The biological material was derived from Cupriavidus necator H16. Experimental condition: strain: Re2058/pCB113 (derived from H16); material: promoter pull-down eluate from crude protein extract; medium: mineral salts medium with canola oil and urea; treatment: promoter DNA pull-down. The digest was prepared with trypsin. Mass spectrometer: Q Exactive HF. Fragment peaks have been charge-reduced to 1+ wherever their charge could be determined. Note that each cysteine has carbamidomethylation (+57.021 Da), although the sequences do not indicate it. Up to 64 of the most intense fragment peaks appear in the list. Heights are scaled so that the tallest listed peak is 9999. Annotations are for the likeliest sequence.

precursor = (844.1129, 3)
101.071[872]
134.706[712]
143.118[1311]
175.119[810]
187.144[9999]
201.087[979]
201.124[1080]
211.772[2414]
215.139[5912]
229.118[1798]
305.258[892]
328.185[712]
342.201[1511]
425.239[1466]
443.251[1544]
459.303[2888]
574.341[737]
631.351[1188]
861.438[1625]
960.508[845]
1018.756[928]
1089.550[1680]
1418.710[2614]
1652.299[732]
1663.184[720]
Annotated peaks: 175.119 -> y1, 459.303 -> y4, 631.351 -> y6, 861.438 -> y8, 960.508 -> y9, 1089.550 -> y10, 1418.710 -> y13, 215.139 -> b2, 443.251 -> b4, 425.239 -> b4-H2O, 187.144 -> a2, 201.087 -> int AE, 201.124 -> int IS, 229.118 -> int ID, 328.185 -> int DLV, 342.201 -> int LID
Rank 1: TLIDLVAESGISELEVTEGDGKVR, fairly high, 90%
Modified residues: none | Chemical formula: C108H184N28O41 | Monoisotopic mass: 2529.3174 Da | Precursor mass error: -0.2 ppm | Explained intensity: 80% | Bond coverage: 9 of 23 | Protein match: Biotin carboxyl carrier protein of acetyl-CoA carboxylase (accB, Q0K6X5) | Protein positions: 8-31 | Precursor neutral mass: 2529.317 Da